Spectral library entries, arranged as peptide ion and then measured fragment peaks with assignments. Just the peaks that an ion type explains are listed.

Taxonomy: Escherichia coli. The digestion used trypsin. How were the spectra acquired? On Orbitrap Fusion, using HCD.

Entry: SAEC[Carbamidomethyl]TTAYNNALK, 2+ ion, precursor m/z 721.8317
159.076 | 999 = b2; 131.081 | 818 = a2; 894.465 | 646 = y8; 288.119 | 563 = b3; 995.512 | 505 = y9; 793.418 | 503 = y7; 290.080 | 309 = EC[Carbamidomethyl] internal; 559.319 | 298 = y5
1156.544 | 272 = y10 iso1; 1155.541 | 253 = y10; 147.112 | 226 = y1; 133.043 | 221 = Imm-C(cam); 272.070 | 152 = EC[Carbamidomethyl]-H2O internal; 129.102 | 143 = y1-H2O; 445.276 | 140 = y4; 260.197 | 139 = y2
262.085 | 138 = C[Carbamidomethyl]T internal; 201.087 | 105 = AE internal; 270.108 | 104 = b3-H2O; 331.233 | 101 = y3; 244.075 | 90 = C[Carbamidomethyl]T-H2O internal; 130.086 | 86 = y1-NH3; 234.090 | 83 = C[Carbamidomethyl]T-CO internal; 448.149 | 83 = b4
300.130 | 82 = NNA internal
Match probability: 0.99

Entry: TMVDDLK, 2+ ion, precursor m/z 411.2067
205.100 | 999 = a2; 589.317 | 616 = y5; 260.197 | 560 = y2; 330.129 | 435 = VDD internal; 147.113 | 366 = y1; 129.102 | 358 = y1-H2O; 233.095 | 264 = b2; 490.250 | 199 = y4
375.223 | 168 = y3; 720.357 | 150 = y6; 130.086 | 122 = y1-NH3; 104.053 | 110 = Imm-M
Match probability: 0.99